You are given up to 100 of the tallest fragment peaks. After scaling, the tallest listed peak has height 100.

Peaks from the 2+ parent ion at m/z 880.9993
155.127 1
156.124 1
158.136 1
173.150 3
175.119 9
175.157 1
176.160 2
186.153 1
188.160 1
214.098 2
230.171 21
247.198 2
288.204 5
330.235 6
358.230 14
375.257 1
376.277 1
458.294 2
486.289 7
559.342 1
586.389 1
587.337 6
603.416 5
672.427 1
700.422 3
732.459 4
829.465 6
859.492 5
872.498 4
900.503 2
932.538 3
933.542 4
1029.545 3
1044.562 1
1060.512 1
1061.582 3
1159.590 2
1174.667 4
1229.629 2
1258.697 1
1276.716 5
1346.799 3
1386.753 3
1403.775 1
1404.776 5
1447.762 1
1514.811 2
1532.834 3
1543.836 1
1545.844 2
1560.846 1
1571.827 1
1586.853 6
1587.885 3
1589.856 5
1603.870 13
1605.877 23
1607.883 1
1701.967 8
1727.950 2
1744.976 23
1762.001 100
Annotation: 175.119 = y1, 603.416 = y3, 732.459 = y4, 932.538 = y6, 1061.582 = y7, 1174.667 = y8, 1403.775 = y10, 358.230 = b1, 486.289 = b2, 587.337 = b3, 700.422 = b4, 829.465 = b5, 900.503 = b6, 1029.545 = b7, 1229.629 = b9, 586.389 = y3-NH3, 1044.562 = y7-NH3, 1258.697 = y9-NH3, 1386.753 = y10-NH3, 330.235 = a1, 458.294 = a2, 559.342 = a3, 672.427 = a4, 230.171 = tag ion
First choice: [TMT6plex]-QQTLEAEEAK[TMT6plex]R
Estimated probability: 99%
Close rivals: none in contention
Molecular formula: C69[13C]8H131N19[15N]2O25 | Theoretical neutral mass: 1759.9834 Da | Precursor mass error: +0.4 ppm | Intensity explained: 31% | Bonds covered: 10 of 10 | From protein: Drebrin (DBN1, Q16643) | Residues: 239-249 | Protein's organism: Homo sapiens | Observed mass: 1759.984 Da | Residues whose order the peaks leave open: none

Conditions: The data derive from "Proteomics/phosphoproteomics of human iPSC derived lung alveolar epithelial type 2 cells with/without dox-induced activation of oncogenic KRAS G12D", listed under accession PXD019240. Sample from Homo sapiens. Peptides were produced with trypsin as the protease. The instrument used was Q Exactive HF-X. Where isotope peaks gave a fragment's charge, it was converted to its singly charged m/z.